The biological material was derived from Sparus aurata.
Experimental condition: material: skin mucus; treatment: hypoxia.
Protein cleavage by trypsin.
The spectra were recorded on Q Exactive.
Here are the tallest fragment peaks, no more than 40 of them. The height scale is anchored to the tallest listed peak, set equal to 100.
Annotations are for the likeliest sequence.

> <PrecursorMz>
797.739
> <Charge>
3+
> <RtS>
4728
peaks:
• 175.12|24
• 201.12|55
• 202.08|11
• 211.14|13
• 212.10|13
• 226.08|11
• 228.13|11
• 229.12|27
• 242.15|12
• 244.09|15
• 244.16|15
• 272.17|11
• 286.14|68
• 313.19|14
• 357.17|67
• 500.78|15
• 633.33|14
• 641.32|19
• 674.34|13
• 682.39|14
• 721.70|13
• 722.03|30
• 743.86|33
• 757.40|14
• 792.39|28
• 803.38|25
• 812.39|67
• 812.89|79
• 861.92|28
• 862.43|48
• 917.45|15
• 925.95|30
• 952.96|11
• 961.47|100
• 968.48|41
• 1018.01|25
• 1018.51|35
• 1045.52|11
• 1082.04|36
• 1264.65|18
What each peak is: 961.47 is y17++, 812.89 is y14++ 13C, 286.14 is b3+, 357.17 is b4+, 812.39 is y14++, 201.12 is a2+, 862.43 is y15++ 13C, 1082.04 is y20++, 1018.51 is y18++ 13C, 743.86 is y13++, 925.95 is y16++, 722.03 is y20+++ 13C, 861.92 is y15++, 229.12 is b2+, 1018.01 is y18++, 803.38 is y14-H2O++, 175.12 is y1+, 244.09 is int EN, 500.78 is y8++, 313.19 is int IAQ, 721.70 is y20+++, 242.15 is int LGA, 228.13 is int QV, 226.08 is int EN-H2O, 952.96 is y17-NH3++
Possible sequences:
1. DLGAIAQVHAENGDIVAEEQRR, probability 0.90
Calculated monoisotopic mass: 2390.1938 Da; Matched intensity: 78%; Cleavages seen: 10 of 21; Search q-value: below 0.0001; Protein's organism: Sparus aurata